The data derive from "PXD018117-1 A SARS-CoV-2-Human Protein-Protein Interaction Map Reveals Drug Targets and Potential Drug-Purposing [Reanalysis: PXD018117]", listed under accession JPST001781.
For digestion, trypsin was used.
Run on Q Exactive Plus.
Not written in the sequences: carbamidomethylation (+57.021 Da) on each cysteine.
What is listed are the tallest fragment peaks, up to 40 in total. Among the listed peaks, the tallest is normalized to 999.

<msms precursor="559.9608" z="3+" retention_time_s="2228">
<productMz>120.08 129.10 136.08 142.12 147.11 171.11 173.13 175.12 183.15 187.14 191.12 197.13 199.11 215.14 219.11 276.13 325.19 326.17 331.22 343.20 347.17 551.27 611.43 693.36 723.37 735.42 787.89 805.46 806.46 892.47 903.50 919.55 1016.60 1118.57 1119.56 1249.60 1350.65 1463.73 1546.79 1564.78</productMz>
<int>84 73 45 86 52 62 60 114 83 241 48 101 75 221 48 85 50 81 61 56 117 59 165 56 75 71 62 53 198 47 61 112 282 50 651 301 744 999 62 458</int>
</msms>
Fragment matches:
y1 175.12
y2 331.22
y7 892.47
y10 1249.60
y11 1350.65
y12 1463.73
y13 1564.78
b2 215.14
y9-NH3(2+) 551.27
y12-H2O(2+) 723.37
y13-H2O 1546.79
b2-H2O 197.13
a2 187.14
Call: LTLTMPETMSIERR - high
Modifications: none; Elemental formula: C70H124N20O23S2; Monoisotopic mass: 1676.8590 Da; Precursor mass error: +1.0 ppm; Cleavages seen: 7 of 13; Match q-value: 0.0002